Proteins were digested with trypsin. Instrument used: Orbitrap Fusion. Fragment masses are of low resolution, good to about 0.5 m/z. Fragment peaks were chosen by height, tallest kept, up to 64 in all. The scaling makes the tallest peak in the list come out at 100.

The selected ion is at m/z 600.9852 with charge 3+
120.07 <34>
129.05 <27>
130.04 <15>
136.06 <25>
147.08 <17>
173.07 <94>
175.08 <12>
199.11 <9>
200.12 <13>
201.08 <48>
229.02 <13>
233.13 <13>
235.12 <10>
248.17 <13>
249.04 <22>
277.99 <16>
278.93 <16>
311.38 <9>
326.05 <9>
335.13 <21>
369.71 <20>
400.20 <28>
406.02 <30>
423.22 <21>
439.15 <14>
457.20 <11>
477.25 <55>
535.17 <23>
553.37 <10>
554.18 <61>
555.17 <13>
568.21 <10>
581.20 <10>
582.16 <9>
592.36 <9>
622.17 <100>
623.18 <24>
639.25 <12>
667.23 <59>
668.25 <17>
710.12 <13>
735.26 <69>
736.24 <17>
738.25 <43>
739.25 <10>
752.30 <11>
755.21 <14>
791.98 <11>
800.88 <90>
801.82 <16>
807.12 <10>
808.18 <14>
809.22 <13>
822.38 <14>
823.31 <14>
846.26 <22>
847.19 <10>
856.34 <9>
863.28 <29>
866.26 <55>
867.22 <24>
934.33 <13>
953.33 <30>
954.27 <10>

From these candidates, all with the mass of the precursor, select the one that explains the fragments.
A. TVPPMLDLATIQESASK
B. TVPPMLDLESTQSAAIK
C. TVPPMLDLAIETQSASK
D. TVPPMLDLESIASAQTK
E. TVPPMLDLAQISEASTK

Option: E; peptide: TVPPMLDLAQISEASTK.

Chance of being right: 0.99
Fragment ions:
147.08  y1
248.17  y2
335.13  y3
406.02  y4
535.17  y5
622.17  y6
735.26  y7
863.28  y8
934.33  y9
752.30  y14++
800.88  y15++
201.08  b2
639.25  b6
129.05  y1-H2O
173.07  a2
623.18  y6 13C